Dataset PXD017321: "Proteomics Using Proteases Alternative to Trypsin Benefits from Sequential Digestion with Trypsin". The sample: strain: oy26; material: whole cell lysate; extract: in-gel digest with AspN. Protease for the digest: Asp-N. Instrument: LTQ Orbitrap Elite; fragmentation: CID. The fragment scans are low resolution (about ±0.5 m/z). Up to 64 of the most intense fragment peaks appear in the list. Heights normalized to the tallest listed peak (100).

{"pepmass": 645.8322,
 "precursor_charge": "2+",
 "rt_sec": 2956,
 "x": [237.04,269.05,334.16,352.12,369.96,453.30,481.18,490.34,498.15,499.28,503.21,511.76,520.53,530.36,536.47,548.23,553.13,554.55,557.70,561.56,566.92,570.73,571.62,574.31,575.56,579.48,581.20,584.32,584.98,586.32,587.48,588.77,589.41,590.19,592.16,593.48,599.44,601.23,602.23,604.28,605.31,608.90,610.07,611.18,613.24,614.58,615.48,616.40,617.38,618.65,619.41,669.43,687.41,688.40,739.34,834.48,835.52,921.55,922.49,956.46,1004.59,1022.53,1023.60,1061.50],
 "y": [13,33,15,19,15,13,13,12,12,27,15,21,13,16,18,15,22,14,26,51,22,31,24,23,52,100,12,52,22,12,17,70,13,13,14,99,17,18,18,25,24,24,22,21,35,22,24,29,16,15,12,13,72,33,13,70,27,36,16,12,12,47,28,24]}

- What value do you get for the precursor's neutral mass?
  The value is 1289.650 Da, the product of (m/z − 1.00728) and 2.

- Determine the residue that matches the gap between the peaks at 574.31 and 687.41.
  A gap of 113.10 fits leucine or isoleucine (L/I), residue mass 113.08.

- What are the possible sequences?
  TKKSEIFSTYS, almost certain

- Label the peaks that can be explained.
  269.05 (y2) | 604.28 (y5) | 1061.50 (y9) | 574.31 (b5) | 687.41 (b6) | 834.48 (b7) | 921.55 (b8) | 1022.53 (b9) | 593.48 (b10^2) | 352.12 (y3-H2O) | 669.43 (b6-H2O) | 1004.59 (b9-H2O) | 688.40 (b6 M+1) | 835.52 (b7 M+1) | 922.49 (b8 M+1) | 1023.60 (b9 M+1)

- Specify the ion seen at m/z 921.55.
  Peak at m/z 921.55, assigned b8: the first 8 residues (TKKSEIFS), charge 1+.

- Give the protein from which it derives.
  Probable heat shock protein ssa2 (ssa2, O59855), residues 420 to 430.